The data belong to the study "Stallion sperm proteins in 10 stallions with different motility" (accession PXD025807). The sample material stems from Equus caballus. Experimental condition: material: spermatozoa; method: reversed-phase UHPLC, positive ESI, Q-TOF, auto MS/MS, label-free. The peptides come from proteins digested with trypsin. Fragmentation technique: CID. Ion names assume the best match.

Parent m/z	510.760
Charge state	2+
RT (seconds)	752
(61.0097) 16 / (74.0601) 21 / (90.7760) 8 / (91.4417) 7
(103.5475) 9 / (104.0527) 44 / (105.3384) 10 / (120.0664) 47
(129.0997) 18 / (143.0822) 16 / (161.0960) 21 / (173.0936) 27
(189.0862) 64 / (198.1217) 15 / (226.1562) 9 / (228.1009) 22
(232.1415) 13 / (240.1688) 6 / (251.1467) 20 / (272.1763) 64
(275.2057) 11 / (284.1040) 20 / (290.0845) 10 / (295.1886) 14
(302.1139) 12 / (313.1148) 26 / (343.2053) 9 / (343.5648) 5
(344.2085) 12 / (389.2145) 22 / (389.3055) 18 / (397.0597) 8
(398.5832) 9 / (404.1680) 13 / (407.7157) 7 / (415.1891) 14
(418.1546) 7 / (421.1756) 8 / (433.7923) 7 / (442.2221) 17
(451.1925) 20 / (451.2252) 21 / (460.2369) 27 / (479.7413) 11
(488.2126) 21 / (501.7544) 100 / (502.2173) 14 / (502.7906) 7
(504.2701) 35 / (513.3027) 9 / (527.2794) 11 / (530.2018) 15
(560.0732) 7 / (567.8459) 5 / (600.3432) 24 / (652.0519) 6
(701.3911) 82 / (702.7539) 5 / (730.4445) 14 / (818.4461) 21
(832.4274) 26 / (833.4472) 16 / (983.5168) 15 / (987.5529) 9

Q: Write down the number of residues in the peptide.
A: The peptide is 10 residues long.

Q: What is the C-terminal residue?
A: Arginine, symbol R.

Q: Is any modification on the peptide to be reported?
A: No, nothing to report.

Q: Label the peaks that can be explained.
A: y2 +PR 272.1763, y3 +A 343.2053, y6 +SGL 600.3432, y7 +T 701.3911, y8 +M 832.4274, y9++ +S 460.2369, b2 +TS 189.0862, b4 +MT 421.1756, y8-H2O++ 407.7157, y9-H2O++ 451.2252, b3-H2O 302.1139, a1 74.0601, parent-H2O++ 501.7544, imm. M 104.0527

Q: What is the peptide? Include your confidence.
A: TSMTSGLAPR
Confidence in the match: 99%

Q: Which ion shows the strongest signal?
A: The peak at m/z 501.7544 is parent-H2O++: the whole peptide after loss of water.

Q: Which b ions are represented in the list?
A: b2 and b4.